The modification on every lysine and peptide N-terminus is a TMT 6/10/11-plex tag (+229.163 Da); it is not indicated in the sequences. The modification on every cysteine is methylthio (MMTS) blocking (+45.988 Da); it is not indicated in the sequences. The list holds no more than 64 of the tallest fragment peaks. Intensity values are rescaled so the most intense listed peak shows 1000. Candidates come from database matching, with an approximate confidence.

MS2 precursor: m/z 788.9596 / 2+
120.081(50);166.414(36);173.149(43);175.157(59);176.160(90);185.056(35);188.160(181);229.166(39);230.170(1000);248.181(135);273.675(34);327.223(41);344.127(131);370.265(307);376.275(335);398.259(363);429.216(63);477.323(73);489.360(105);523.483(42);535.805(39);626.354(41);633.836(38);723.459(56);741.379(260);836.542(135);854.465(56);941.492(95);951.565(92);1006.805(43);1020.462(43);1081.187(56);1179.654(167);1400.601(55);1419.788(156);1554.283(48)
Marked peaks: {"y1": 376.275, "y2": 489.360, "y4": 723.459, "y5": 836.542, "y6": 951.565, "y8": 1179.654, "b1": 327.223, "b2": 398.259, "b4": 626.354, "b5": 741.379, "b6": 854.465, "b7": 941.492, "a2": 370.265, "PMD internal": 344.127, "immonium F": 120.081, "whole tag": 230.170}
Best candidate: PAPMDLSFIK
Probability correct: 99%
Mass error: -3.4 ppm
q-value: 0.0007
Order not shown by the fragments: P3-M4

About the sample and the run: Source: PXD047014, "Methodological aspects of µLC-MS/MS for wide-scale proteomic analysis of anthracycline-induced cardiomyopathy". Sample from Oryctolagus cuniculus. Conditions of this sample: strain: New Zealand White; material: left ventricular myocardium; tmt channels: daunorubicin-treated and saline control, 3 animals each. The enzyme used for digestion was trypsin. Spectra were acquired by HCD fragmentation; the instrument was Q Exactive.